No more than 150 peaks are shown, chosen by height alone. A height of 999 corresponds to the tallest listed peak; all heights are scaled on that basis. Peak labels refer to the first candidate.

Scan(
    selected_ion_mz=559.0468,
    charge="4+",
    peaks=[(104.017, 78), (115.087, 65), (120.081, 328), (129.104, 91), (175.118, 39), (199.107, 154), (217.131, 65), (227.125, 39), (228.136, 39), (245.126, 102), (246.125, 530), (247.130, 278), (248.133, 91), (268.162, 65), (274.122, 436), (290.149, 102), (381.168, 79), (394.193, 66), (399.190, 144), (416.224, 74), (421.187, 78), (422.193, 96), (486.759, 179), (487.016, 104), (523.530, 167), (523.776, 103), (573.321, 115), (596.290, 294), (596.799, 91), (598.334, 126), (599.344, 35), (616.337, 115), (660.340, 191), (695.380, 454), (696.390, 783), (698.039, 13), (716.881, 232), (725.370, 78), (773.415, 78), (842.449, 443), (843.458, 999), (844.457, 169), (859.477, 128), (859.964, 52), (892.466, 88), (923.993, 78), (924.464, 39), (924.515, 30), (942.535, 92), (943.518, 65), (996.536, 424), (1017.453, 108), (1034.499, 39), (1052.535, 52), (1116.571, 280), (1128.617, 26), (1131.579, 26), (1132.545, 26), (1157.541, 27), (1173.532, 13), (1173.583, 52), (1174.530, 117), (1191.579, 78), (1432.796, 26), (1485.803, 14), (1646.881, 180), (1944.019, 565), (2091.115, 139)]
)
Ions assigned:
| m/z | ion |
|---|---|
| 1944.019 | b18 |
| 120.081 | Imm-F |
| 596.290 | y10 2+ |
| 716.881 | y12 2+ |
| 660.340 | y11 2+ |
| 1646.881 | y14 |
| 486.759 | y17 4+ |
| 523.530 | y18 4+ |
| 399.190 | PEAT internal |
| 2091.115 | y18 |
| 859.477 | y15 2+ |
| 1174.530 | y10-NH3 |
| 573.321 | y15 3+ |
| 616.337 | y16 3+ |
| 523.776 | y18 4+ iso1 |
| 290.149 | b3 |
| 892.466 | y7 |
| 773.415 | y13 2+ |
| 923.993 | y16 2+ |
| 1191.579 | y10 |
| 115.087 | a2 |
| 1173.583 | y10-H2O |
| 175.118 | y1 |
Plausible peptides: {"AAFPEATIIKPSDIFGREDR": "99%"}
Modifications: none
Elemental formula: C100H157N27O31
Bond coverage: 12 of 19
Neutral mass: 2232.158 Da
Residues whose order the peaks leave open: P11-D13, I14-E18

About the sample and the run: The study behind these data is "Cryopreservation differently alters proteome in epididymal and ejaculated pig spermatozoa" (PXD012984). Source species: Sus scrofa domesticus. Experimental condition: material: spermatozoa. The protein sample was treated with trypsin for digestion. Measured on TripleTOF 5600.